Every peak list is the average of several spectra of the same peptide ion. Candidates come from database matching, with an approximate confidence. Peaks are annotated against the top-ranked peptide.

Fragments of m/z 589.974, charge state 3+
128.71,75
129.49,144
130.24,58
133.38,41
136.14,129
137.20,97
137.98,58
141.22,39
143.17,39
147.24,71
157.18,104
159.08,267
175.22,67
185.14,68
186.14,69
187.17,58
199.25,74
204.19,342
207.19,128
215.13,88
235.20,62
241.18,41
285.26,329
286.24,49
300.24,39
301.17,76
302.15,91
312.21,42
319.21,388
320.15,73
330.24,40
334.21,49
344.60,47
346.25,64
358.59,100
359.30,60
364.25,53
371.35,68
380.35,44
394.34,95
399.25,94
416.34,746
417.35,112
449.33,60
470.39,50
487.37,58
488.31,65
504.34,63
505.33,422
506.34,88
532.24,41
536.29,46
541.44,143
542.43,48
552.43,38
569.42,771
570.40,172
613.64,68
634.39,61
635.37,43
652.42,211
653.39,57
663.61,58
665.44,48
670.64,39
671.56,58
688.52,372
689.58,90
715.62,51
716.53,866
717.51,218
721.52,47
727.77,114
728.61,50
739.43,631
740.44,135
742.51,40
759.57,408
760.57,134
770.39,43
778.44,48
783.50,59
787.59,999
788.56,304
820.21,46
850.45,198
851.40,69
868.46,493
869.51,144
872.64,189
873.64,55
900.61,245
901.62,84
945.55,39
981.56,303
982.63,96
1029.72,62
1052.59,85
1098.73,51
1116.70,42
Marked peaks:
y(1) +K: 147.24
y(2) +G: 204.19
y(3) +D: 319.21
y(4) +W: 505.33
y(5) +F: 652.42
y(6) +S: 739.43
y(7) +E: 868.46
y(8) +L: 981.56
y(9) +A: 1052.59
b(3) +REL: 399.25
b(4) +K[Acetyl]: 569.42
b(4) 2+: 285.26
b(5) +F: 716.53
b(6) +A: 787.59
b(6) 2+: 394.34
b(7) +L: 900.61
b(8) +E: 1029.72
b(9) +S: 1116.70
y(3)-NH3: 302.15
y(4)-NH3: 488.31
y(5)-H2O: 634.39
y(7)-H2O: 850.45
b(4)-NH3: 552.43
a(3): 371.35
a(5): 688.52
a(6): 759.57
a(4) or b(13) 3+: 541.44
immonium W: 159.08
y(4) isotope: 506.34
b(4) isotope: 570.40
y(5) isotope: 653.39
b(5) isotope: 717.51
y(6) isotope: 740.44
b(6) isotope: 788.56
y(7) isotope: 869.51
b(7) isotope: 901.62
y(8) isotope: 982.63
ID: RELK[Acetyl]FALESFWDGK
P(correct): 99%
Matched intensity: 66%; Order taken from the database: R1-L3

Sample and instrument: Organism(s): Zea mays. Precursor fragmentation: HCD. Fragment m/z values are accurate only to about 0.5.